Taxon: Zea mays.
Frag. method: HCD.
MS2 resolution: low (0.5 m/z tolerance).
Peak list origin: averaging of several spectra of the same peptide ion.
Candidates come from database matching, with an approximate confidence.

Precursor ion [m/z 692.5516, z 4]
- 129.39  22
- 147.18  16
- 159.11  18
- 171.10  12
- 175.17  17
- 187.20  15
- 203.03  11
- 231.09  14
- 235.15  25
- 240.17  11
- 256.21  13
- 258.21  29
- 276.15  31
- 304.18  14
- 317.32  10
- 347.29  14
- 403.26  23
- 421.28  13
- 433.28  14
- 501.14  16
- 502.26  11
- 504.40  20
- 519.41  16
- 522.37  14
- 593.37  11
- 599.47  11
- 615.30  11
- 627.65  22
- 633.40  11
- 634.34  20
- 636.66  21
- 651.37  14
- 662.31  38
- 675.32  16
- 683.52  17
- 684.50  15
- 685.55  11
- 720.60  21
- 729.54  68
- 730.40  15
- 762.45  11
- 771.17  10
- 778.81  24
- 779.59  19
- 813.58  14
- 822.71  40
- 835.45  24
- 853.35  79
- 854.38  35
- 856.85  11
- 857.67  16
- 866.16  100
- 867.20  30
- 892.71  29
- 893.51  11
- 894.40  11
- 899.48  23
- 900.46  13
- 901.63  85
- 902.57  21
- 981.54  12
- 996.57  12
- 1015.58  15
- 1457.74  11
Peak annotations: y1 = 147.18; y2 = 276.15; y5 = 634.34; y6 = 762.45; y7 = 899.48; y12 = 1457.74; y12 2+ = 729.54; y13 2+ = 778.81; y14 2+ = 822.71; y15 2+ = 866.16; y16 2+ = 901.63; y18 2+ = 1015.58; b2 = 235.15; b4 = 421.28; b5 = 522.37; b6 = 651.37; b8 = 853.35; y2-H2O = 258.21; y8-H2O = 996.57; b3-H2O = 304.18; b4-H2O = 403.26; b8-H2O = 835.45; y4 or b10 2+ = 519.41; b8 13C = 854.38; y7 13C = 900.46
Peptide candidates:
  M(ox)SSVTESDIASSVADQEDHKDQDEK (99%)
Chemical formula: C109H175N31O51S
Monoisotopic mass: 2766.1774 Da
Bond coverage: 16 of 24
Order not fixed by the main ion series: M1-S2, S3-V4, A14-D18, D21-D23